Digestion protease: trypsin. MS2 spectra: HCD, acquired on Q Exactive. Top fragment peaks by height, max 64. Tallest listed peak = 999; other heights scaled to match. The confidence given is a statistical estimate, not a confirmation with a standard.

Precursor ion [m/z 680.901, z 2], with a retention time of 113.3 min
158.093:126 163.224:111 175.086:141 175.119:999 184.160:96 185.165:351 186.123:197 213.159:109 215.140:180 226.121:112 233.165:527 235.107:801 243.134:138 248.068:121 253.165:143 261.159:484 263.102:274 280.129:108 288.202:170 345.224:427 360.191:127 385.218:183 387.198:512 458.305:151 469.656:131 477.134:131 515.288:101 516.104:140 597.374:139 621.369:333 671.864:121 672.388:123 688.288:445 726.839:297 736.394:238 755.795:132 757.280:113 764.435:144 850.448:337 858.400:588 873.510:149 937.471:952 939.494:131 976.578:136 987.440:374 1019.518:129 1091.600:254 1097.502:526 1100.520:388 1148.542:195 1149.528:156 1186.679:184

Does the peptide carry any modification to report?
No, nothing to report.

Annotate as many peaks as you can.
158.093,y(1)-NH3
175.119,y(1)
253.165,b(2)-NH3
385.218,b(3)
597.374,b(5)
672.388,prec-NH3²⁺
764.435,y(6)
873.510,b(7)
976.578,y(8)
1091.600,y(9)
1186.679,b(10)

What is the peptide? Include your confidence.
LRDLVIYLAER - confident
Further peaks fit a co-eluting peptide: DFC[Carbamidomethyl]SNDYLGLR [z=2] - b(2) 263.102, y(2) 288.202, y(3) 345.224, y(4) 458.305, y(5) 621.369, y(6) 736.394, y(8) 937.471, y(9) 1097.502